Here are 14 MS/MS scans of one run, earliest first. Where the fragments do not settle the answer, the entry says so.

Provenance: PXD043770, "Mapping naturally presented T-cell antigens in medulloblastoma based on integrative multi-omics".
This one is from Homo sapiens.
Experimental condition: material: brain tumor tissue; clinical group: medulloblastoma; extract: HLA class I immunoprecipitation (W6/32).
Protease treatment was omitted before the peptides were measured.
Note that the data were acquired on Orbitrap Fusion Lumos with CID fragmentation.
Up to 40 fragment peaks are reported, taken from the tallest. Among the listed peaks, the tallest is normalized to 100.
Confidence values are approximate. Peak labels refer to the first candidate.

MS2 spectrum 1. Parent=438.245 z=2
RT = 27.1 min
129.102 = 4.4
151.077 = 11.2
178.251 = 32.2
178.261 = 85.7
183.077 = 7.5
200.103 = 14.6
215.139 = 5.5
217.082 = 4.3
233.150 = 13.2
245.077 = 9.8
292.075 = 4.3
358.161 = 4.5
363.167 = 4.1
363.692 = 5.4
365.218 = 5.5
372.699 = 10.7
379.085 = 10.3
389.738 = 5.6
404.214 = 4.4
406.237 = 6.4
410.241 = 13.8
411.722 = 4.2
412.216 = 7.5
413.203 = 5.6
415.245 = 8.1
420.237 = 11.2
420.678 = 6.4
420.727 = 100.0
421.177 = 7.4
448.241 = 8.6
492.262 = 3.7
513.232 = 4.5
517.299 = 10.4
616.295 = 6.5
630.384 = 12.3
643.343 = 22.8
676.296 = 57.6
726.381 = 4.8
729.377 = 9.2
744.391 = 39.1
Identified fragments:
m/z 744.391: b7
m/z 643.343: b6
m/z 410.241: b4-H2O
m/z 233.150: y2
m/z 372.699: b7++
m/z 729.377: y7-H2O
m/z 448.241: y4
m/z 616.295: y6-H2O
m/z 215.139: y2-H2O
m/z 363.692: b7-H2O++
m/z 726.381: b7-H2O
Call: KLGESQTL - probable
Modifications: none | Chemical formula: C37H66N10O14 | Backbone bonds with an ion: 3 of 7 | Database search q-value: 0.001

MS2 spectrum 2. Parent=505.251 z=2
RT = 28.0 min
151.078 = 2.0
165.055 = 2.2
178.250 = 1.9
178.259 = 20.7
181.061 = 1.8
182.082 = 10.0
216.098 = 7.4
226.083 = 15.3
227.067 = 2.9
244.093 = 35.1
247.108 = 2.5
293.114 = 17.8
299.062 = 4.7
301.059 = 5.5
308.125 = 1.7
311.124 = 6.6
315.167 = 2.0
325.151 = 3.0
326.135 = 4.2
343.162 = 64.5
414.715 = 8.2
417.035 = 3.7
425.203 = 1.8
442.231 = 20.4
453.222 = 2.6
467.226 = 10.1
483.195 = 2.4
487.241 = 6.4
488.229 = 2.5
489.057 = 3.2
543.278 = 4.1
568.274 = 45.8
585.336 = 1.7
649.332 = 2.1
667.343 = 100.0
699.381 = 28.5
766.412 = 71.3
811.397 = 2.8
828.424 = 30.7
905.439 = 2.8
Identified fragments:
m/z 667.343: y5
m/z 766.412: y6
m/z 343.162: b3
m/z 568.274: y4
m/z 244.093: b2
m/z 828.424: b7
m/z 699.381: b6
m/z 442.231: b4
m/z 293.114: y2-H2O
m/z 226.083: b2-H2O
m/z 467.226: y3
m/z 182.082: y1
m/z 414.715: b7++
m/z 216.098: a2
m/z 311.124: y2
m/z 326.135: b3-NH3
m/z 543.278: b5
m/z 325.151: b3-H2O
m/z 227.067: b2-NH3
m/z 811.397: b7-NH3
m/z 649.332: y5-H2O
m/z 315.167: a3
m/z 425.203: b4-NH3
Call: NEVVTREY - secure
Modifications: none | Chemical formula: C43H68N12O16 | Backbone bonds with an ion: 6 of 7 | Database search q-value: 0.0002

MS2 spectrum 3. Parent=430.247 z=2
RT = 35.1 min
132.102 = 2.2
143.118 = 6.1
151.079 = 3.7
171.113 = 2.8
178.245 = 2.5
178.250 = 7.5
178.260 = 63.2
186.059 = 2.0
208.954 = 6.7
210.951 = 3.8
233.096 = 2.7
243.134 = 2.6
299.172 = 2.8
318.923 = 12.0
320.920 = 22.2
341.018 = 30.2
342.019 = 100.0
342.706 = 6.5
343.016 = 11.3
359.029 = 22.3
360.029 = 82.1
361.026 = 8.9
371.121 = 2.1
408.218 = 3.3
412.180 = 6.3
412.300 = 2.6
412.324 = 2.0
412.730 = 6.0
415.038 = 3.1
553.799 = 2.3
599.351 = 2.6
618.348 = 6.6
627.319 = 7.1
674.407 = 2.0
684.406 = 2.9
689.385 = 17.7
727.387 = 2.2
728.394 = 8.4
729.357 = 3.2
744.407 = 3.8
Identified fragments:
m/z 689.385: y7
m/z 728.394: b8
m/z 618.348: y6
m/z 143.118: a2
m/z 171.113: b2
m/z 243.134: y2-H2O
m/z 599.351: b7
m/z 132.102: y1
Call: GLASKAAEL - favoured

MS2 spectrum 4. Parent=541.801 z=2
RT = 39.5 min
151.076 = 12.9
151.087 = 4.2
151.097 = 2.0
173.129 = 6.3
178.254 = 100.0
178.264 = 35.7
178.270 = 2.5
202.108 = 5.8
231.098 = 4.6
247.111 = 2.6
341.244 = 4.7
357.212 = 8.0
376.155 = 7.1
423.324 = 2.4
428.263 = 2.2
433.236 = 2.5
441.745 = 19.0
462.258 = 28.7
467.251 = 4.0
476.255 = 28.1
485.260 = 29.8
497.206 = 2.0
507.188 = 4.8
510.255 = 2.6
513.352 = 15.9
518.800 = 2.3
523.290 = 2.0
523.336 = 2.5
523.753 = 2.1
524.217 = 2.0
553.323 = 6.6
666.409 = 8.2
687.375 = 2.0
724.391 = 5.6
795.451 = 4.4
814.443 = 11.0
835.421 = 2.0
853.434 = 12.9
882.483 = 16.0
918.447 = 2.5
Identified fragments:
m/z 476.255: b8++
m/z 441.745: y7++
m/z 882.483: y7
m/z 814.443: b7
m/z 666.409: y5
m/z 553.323: y4
m/z 173.129: a2
m/z 795.451: y6
m/z 467.251: b8-H2O++
m/z 433.236: y7-NH3++
Call: SLSELRQHL - secure
Modifications: none | Chemical formula: C46H79N15O15 | Backbone bonds with an ion: 6 of 8 | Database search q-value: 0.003
Likely also present: TEETLKESF, 2+, precursor 542.26. Ions: b2 231.098, y4 510.255, y6 724.391, y7 853.434, b8 918.447

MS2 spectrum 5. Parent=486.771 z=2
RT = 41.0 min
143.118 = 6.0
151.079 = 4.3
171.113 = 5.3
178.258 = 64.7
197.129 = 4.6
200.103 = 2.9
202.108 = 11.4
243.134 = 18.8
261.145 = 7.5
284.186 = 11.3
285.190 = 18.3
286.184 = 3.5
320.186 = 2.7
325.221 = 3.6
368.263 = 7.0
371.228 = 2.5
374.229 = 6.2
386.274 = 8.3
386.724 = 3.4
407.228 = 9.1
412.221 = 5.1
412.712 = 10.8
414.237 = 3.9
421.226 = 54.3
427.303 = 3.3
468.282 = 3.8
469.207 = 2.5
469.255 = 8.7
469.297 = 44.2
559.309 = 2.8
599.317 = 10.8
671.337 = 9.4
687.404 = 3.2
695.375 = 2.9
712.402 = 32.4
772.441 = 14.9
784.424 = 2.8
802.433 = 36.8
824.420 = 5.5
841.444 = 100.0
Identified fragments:
m/z 841.444: b8
m/z 421.226: b8++
m/z 802.433: y7
m/z 712.402: b7
m/z 243.134: y2-H2O
m/z 412.712: b8-NH3++
m/z 599.317: b6
m/z 261.145: y2
m/z 374.229: y3
m/z 143.118: a2
m/z 824.420: b8-NH3
m/z 171.113: b2
m/z 412.221: b8-H2O++
m/z 414.237: b4
m/z 687.404: y6
m/z 695.375: b7-NH3
m/z 559.309: y5
m/z 784.424: y7-H2O
Call: AVDKANLEI - secure
Modifications: none | Chemical formula: C42H73N11O15 | Backbone bonds with an ion: 6 of 8 | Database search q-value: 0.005

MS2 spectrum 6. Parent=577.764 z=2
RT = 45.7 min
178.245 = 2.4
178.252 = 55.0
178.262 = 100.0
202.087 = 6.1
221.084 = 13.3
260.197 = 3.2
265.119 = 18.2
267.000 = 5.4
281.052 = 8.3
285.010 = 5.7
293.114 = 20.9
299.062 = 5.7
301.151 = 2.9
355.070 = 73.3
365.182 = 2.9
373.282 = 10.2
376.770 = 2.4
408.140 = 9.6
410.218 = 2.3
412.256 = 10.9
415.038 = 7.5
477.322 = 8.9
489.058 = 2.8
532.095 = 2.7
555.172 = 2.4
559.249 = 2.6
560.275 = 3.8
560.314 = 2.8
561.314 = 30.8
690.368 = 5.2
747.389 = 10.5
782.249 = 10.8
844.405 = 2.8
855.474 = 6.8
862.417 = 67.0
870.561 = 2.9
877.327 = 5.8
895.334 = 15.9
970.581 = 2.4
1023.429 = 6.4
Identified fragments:
m/z 862.417: y8
m/z 293.114: b2
m/z 265.119: a2
m/z 895.334: b8
m/z 782.249: b7
m/z 747.389: y7
m/z 373.282: y3
m/z 408.140: b3
m/z 1023.429: b9
m/z 877.327: b8-H2O
m/z 690.368: y6
m/z 260.197: y2
m/z 844.405: y8-H2O
Call: YEDGSDDLKL - secure
Modifications: none | Chemical formula: C49H75N11O21 | Backbone bonds with an ion: 6 of 9 | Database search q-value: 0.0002

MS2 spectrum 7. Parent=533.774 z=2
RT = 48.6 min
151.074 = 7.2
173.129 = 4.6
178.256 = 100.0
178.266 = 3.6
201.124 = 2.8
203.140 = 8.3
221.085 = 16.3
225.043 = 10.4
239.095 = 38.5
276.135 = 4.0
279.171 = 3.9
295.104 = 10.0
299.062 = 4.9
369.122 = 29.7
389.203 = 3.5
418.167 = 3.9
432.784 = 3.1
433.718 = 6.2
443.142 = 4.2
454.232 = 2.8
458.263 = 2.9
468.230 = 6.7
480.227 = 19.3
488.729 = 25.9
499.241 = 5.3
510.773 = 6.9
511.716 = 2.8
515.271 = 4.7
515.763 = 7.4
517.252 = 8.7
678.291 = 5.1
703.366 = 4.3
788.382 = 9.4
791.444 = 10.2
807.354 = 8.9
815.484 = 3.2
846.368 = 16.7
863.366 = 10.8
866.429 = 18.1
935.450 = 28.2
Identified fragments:
m/z 935.450: b8
m/z 788.382: b7
m/z 807.354: y7-H2O
m/z 468.230: b8++
m/z 279.171: y2
m/z 458.263: b4
Call: KLSENTDFL - favoured

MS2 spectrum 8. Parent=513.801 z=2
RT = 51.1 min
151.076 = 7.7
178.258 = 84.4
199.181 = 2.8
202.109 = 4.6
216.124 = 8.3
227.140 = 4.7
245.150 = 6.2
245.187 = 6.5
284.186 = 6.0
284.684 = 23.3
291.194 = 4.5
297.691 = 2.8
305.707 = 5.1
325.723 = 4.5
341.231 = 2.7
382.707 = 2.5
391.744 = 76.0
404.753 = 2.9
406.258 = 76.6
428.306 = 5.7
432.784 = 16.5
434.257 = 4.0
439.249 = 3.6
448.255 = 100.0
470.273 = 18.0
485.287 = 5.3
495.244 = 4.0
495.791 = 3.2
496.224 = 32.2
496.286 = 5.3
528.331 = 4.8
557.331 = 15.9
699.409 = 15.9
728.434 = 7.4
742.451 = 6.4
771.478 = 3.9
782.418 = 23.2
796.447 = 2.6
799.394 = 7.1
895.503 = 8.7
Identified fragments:
m/z 448.255: b8++
m/z 782.418: b7
m/z 470.273: b4
m/z 557.331: y5
m/z 895.503: b8
m/z 245.187: y2
m/z 439.249: b8-H2O++
m/z 341.231: b3
m/z 382.707: b7-H2O++
Call: RLAEPSQLL - secure
Modifications: none | Chemical formula: C45H79N13O14 | Backbone bonds with an ion: 4 of 8 | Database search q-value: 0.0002

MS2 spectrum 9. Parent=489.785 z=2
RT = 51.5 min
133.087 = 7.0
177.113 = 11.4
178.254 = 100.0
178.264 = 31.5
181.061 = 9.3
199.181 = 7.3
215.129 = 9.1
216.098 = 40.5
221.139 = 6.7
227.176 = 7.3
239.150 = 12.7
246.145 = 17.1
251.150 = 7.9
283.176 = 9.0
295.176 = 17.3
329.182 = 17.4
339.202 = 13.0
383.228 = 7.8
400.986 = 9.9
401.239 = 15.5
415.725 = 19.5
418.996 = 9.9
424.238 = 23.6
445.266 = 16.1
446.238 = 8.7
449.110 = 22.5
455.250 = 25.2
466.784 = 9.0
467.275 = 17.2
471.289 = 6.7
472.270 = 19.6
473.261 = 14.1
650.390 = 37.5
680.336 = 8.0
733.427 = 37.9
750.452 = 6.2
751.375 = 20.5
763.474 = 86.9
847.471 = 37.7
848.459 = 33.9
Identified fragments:
m/z 763.474: y6
m/z 216.098: b2
m/z 733.427: b6
m/z 847.471: b7
m/z 650.390: y5
m/z 424.238: b7++
m/z 415.725: b7-NH3++
m/z 329.182: b3
m/z 246.145: y2
Call: SQIKLYNI - secure
Modifications: none | Chemical formula: C45H75N11O13 | Backbone bonds with an ion: 4 of 7 | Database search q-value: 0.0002

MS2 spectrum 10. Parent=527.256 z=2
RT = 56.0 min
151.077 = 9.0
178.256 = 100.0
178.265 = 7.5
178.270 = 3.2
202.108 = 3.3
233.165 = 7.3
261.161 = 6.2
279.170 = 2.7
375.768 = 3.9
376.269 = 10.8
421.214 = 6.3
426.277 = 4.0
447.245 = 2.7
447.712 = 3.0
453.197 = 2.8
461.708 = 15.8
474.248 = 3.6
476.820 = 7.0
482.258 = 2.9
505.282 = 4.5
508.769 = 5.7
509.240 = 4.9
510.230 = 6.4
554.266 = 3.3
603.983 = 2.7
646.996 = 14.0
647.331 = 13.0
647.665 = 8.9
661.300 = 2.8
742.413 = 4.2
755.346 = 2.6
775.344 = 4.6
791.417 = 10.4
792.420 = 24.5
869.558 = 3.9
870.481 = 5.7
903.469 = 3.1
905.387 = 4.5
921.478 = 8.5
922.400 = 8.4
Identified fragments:
m/z 922.400: b8
m/z 261.161: y2-H2O
m/z 775.344: b7
m/z 905.387: b8-NH3
m/z 661.300: b6
m/z 279.170: y2
m/z 755.346: y6
Call: ALNSM(ox)QNFL - probable
Modifications: oxidation on M5 | Chemical formula: C45H72N12O15S | Backbone bonds with an ion: 4 of 8 | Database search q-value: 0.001

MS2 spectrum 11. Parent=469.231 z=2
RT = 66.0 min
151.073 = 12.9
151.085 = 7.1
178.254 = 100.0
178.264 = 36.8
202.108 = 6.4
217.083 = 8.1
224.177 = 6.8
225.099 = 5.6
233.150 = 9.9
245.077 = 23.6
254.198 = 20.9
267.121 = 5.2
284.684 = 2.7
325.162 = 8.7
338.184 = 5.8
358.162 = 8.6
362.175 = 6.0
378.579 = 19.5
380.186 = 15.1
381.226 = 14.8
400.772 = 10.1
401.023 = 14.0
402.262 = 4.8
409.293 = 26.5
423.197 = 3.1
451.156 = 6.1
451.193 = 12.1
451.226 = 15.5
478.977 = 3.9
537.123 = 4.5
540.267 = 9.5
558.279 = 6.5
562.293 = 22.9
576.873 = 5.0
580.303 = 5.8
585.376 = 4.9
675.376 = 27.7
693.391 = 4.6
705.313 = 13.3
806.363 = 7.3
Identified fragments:
m/z 675.376: y6-H2O
m/z 245.077: b2
m/z 562.293: y5-H2O
m/z 380.186: y3
m/z 705.313: b6
m/z 233.150: y2
m/z 540.267: b5-H2O
m/z 358.162: b3
m/z 217.083: a2
m/z 806.363: b7
m/z 558.279: b5
m/z 362.175: y3-H2O
m/z 580.303: y5
m/z 693.391: y6
Call: DEISIM(ox)TL - secure
Modifications: oxidation on M6 | Chemical formula: C39H68N8O16S | Backbone bonds with an ion: 5 of 7 | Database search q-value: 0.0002

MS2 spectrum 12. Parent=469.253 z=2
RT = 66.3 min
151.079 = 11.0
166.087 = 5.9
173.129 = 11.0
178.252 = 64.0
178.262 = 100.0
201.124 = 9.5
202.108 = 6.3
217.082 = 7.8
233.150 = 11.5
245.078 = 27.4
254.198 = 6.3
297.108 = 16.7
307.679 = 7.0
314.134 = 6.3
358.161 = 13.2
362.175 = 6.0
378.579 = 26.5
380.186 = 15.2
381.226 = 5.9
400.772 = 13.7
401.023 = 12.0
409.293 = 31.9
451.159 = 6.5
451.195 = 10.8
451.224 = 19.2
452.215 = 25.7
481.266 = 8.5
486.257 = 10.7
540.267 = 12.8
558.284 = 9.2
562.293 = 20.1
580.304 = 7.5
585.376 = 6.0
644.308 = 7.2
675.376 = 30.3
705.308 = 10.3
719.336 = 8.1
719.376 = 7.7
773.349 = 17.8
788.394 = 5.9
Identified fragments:
m/z 540.267: b6-H2O
m/z 233.150: y2
m/z 173.129: a2
m/z 201.124: b2
m/z 558.284: b6
m/z 481.266: y4
m/z 719.376: y7-H2O
m/z 788.394: b8-H2O
Call: SLAANTFTI - probable
Modifications: none | Chemical formula: C42H68N10O14 | Backbone bonds with an ion: 4 of 8 | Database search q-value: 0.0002
Likely also present: DEISIM(ox)TL, 2+, precursor 469.23. Ions: b2 245.078, b3 358.161, y3 380.186, y5 580.304, b6 705.308

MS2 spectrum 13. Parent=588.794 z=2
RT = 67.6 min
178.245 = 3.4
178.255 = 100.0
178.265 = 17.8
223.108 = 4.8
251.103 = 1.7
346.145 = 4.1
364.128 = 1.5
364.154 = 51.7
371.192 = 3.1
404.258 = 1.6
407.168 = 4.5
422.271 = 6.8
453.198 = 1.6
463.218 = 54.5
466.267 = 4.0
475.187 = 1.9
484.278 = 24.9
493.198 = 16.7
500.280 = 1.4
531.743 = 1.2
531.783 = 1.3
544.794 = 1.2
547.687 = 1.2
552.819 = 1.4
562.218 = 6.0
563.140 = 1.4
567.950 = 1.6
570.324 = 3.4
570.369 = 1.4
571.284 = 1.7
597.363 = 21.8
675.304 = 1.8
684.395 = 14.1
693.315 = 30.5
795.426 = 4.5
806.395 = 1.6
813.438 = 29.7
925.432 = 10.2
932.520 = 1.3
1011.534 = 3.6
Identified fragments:
m/z 364.154: y3
m/z 693.315: y6
m/z 813.438: b8
m/z 484.278: b5
m/z 597.363: b6
m/z 493.198: y4
m/z 684.395: b7
m/z 562.218: y5-H2O
m/z 795.426: b8-H2O
m/z 346.145: y3-H2O
m/z 466.267: b5-H2O
m/z 1011.534: b10
m/z 371.192: b4
m/z 475.187: y4-H2O
m/z 675.304: y6-H2O
m/z 806.395: y7
Call: ALADILSEPTM(ox) - secure
Modifications: oxidation on M11 | Chemical formula: C50H85N11O19S | Backbone bonds with an ion: 6 of 10 | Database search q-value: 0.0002

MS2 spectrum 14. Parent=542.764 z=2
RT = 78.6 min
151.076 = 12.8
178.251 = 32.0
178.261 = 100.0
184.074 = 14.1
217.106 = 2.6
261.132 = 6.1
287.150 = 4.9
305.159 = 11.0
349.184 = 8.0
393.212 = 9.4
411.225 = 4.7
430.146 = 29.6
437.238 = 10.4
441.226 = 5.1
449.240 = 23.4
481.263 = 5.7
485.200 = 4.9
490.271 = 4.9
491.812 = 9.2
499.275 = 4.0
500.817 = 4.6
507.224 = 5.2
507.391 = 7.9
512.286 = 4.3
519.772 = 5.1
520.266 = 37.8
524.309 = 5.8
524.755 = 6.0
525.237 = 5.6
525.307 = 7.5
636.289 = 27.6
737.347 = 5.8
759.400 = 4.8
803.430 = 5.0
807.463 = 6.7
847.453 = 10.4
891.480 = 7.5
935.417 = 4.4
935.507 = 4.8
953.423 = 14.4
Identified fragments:
m/z 636.289: y5
m/z 449.240: b4
m/z 953.423: b8
m/z 737.347: y6
m/z 935.417: b8-H2O
Call: SLFTPDYEL - probable
Modifications: none | Chemical formula: C51H73N9O17 | Backbone bonds with an ion: 3 of 8 | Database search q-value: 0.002